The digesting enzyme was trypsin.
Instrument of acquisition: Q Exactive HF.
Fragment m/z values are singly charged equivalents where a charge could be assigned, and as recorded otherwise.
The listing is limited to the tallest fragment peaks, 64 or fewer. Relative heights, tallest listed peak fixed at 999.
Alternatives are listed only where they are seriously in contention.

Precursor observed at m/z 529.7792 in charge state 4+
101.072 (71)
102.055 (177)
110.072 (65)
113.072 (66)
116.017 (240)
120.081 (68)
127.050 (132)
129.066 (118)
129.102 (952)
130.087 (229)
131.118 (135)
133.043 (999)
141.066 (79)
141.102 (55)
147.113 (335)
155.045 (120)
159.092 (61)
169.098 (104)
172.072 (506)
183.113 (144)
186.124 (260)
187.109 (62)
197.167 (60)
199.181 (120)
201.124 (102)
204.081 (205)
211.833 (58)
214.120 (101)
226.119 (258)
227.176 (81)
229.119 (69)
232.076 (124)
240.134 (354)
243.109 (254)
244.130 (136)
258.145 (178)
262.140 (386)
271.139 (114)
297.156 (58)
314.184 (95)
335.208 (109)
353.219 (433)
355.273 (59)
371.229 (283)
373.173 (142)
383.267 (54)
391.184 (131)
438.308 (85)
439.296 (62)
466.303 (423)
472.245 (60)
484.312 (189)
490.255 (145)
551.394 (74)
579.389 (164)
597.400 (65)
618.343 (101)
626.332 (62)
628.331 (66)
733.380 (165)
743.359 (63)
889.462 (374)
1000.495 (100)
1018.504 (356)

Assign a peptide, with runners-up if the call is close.
EKIILC(cam)AGNVEGVDKVEDK (prob. 99%)

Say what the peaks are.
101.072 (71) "int(AG-CO)"
102.055 (177) "a1+"
110.072 (65) "?"
113.072 (66) "?"
116.017 (240) "?"
120.081 (68) "?"
127.050 (132) "?"
129.066 (118) "int(AG)"
129.102 (952) "y1-H2O+"
130.087 (229) "y1-NH3+"
131.118 (135) "?"
133.043 (999) "immonium C(cam)"
141.066 (79) "?"
141.102 (55) "?"
147.113 (335) "y1+"
155.045 (120) "?"
159.092 (61) "?"
169.098 (104) "?"
172.072 (506) "int(GN)"
183.113 (144) "?"
186.124 (260) "int(NV-CO)"
187.109 (62) "?"
197.167 (60) "?"
199.181 (120) "int(II-CO)"
201.124 (102) "int(VE-CO)"
204.081 (205) "int(C(cam)A-CO)"
211.833 (58) "?"
214.120 (101) "int(NV)"
226.119 (258) "?"
227.176 (81) "int(II)"
229.119 (69) "int(VE)"
232.076 (124) "int(C(cam)A)"
240.134 (354) "b2-H2O+"
243.109 (254) "int(AGN)"
244.130 (136) "y2-H2O+"
258.145 (178) "b2+"
262.140 (386) "y2+"
271.139 (114) "int(GNV)"
297.156 (58) "y8+++"
314.184 (95) "?"
335.208 (109) "?"
353.219 (433) "b3-H2O+"
355.273 (59) "int(KII)"
371.229 (283) "b3+"
373.173 (142) "y3-H2O+"
383.267 (54) "?"
391.184 (131) "y3+"
438.308 (85) "?"
439.296 (62) "?"
466.303 (423) "b4-H2O+"
472.245 (60) "y4-H2O+"
484.312 (189) "b4+"
490.255 (145) "y4+"
551.394 (74) "?"
579.389 (164) "b5-H2O+"
597.400 (65) "b5+"
618.343 (101) "y5+"
626.332 (62) "?"
628.331 (66) "?"
733.380 (165) "y6+"
743.359 (63) "?"
889.462 (374) "y8+"
1000.495 (100) "y9-H2O+"
1018.504 (356) "y9+"

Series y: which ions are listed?
y1, y2, y3, y4, y5, y6, y8 and y9.

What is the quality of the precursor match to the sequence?
Theoretical m/z = 529.7793, thus error = -0.2 ppm.

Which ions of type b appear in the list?
b2, b3, b4 and b5.